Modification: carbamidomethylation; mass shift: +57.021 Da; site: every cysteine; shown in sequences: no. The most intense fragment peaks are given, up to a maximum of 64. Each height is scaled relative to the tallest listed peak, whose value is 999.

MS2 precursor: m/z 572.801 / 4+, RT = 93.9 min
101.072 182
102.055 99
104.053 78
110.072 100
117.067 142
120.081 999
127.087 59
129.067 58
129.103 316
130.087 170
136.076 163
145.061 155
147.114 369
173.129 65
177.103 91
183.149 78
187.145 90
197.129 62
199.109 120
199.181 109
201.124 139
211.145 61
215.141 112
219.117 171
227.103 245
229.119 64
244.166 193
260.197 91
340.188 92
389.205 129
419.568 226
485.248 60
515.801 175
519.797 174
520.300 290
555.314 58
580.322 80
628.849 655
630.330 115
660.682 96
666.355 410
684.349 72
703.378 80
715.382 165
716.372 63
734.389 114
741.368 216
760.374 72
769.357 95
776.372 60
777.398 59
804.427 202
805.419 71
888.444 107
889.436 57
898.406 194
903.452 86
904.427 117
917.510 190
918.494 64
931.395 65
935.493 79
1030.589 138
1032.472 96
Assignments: 147.114 [y1] | 244.166 [y2] | 703.378 [y6] | 804.427 [y7] | 917.510 [y8] | 1030.589 [y9] | 515.801 [y9 2+] | 580.322 [y10 2+] | 628.849 [y11 2+] | 419.568 [y11 3+] | 666.355 [y19 3+] | 715.382 [y20 3+] | 734.389 [y21 3+] | 145.061 [b2] | 776.372 [b8] | 904.427 [b10] | 129.103 [y1-H2O] | 130.087 [y1-NH3] | 805.419 [y15-H2O 2+] | 117.067 [a2] | 129.067 [internal-AG] | 187.145 [internal-LT-CO] | 197.129 [internal-LT-H2O] | 199.109 [internal-PE-CO] | 215.141 [internal-LT] | 227.103 [internal-PE] | 340.188 [internal-PEL] | 101.072 [immonium Q] | 102.055 [immonium E] | 120.081 [immonium F]
Candidate: SGFGGRVDAGQPELLTERSSPK (99%)
Mods: none | Elemental formula: C97H158N30O34 | Explained intensity: 63% | Cleavages seen: 13 of 21 | Protein match: DNA polymerase subunit gamma-2 (POLG2, Q9UHN1) | Species: Homo sapiens | Residues the ladder does not order: G4-D8, A9-G10, E17-S20

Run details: Material from Homo sapiens was analysed. The fragments were produced by HCD.